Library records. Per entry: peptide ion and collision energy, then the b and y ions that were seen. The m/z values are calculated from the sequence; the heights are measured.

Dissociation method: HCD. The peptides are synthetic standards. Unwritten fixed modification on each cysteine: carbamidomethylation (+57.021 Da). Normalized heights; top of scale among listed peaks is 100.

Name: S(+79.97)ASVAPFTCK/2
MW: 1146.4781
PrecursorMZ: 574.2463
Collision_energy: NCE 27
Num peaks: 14
147.113 8 y1
239.043 13 b2
307.143 8 y2
326.075 11 b3
326.660 3 y5(2+)
362.178 2 y6(2+)
408.191 9 y3
425.143 5 b4
496.180 3 b5
555.260 4 y4
652.312 100 y5
723.349 90 y6
822.418 30 y7
909.450 13 y8

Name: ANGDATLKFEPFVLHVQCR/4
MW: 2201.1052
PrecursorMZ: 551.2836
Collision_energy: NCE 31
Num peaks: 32
175.119 8 y1
186.087 25 b2
243.109 3 b3
335.150 3 y2
350.171 39 y5(2+)
358.136 2 b4
385.875 16 y9(3+)
386.203 10 b8(2+)
406.713 25 y6(2+)
456.248 16 y7(2+)
463.208 30 y3
520.610 10 y12(3+)
529.782 12 y8(2+)
558.305 6 y13(3+)
562.277 53 y4
578.308 96 y9(2+)
591.987 13 y14(3+)
615.666 30 y15(3+)
642.830 9 y10(2+)
654.008 9 y16(3+)
673.016 63 y17(3+)
699.336 100 y5
711.030 24 y18(3+)
716.364 42 y11(2+)
771.400 3 b8
780.411 31 y12(2+)
812.420 51 y6
836.953 10 y13(2+)
887.477 2 y14(2+)
911.488 14 y7
1058.556 3 y8
1155.609 15 y9

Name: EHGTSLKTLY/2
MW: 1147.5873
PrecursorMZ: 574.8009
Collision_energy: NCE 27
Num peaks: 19
182.081 41 y1
267.109 100 b2
295.165 30 y2
324.130 15 b3
377.198 4 b7(2+)
396.213 6 y3
425.178 7 b4
427.722 22 b8(2+)
484.264 44 b9(2+)
510.280 45 y9(2+)
512.210 6 b5
524.308 15 y4
625.294 26 b6
637.392 7 y5
724.424 13 y6
753.389 23 b7
825.472 11 y7
854.437 15 b8
882.493 79 y8